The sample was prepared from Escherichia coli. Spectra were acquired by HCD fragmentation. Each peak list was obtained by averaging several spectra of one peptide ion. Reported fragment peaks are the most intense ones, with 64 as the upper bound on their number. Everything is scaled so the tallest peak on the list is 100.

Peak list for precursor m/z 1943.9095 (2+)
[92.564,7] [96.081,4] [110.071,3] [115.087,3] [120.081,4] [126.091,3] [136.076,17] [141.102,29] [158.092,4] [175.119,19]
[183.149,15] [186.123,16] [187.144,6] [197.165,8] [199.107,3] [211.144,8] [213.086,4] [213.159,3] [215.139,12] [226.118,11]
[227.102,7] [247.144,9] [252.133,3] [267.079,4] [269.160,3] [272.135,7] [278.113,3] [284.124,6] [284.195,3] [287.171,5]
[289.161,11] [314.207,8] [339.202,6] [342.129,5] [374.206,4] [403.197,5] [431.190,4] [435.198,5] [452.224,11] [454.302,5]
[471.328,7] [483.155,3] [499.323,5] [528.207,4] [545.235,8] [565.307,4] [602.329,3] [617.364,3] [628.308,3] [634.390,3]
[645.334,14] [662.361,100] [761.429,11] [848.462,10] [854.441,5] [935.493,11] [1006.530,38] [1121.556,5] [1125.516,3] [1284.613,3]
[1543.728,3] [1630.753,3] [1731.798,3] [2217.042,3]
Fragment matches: 175.12 is y1 +R, 289.16 is y2 +N, 452.22 is y3 +Y, 565.31 is y4 +L, 662.36 is y5 +P, 761.43 is y6 +V, 848.46 is y7 +S, 935.49 is y8 +S, 1006.53 is y9 +A, 1121.56 is y10 +D, 1284.61 is y11 +Y, 1543.73 is y14 +GTT, 1630.75 is y15 +S, 1125.52 is b10, 158.09 is y1-NH3, 272.14 is y2-NH3, 435.20 is y3-NH3, 645.33 is y5-NH3, 183.15 is int. PL-CO, 187.14 is int. TL-CO, 199.11 is int. PE-CO, 211.14 is int. PL, 213.09 is int. N[Deamidated]P, 213.16 is int. LV, 215.14 is int. TL, 226.12 is int. PQ, 227.10 is int. PE, 278.11 is int. YN, 284.12 is int. PEG, 314.21 is int. TLV, 339.20 is int. PQL, 374.21 is int. PLY, 431.19 is int. PEGF, 120.08 is immonium F, 136.08 is immonium Y
Sequence: KTLVYC[Carbamidomethyl]SEGSPEGFN[Deamidated]PQLFTSGTTYDASSVPLYNR
Estimated probability: 90%
Monoisotopic mass: 3885.8044 Da | Protein's organism: Escherichia coli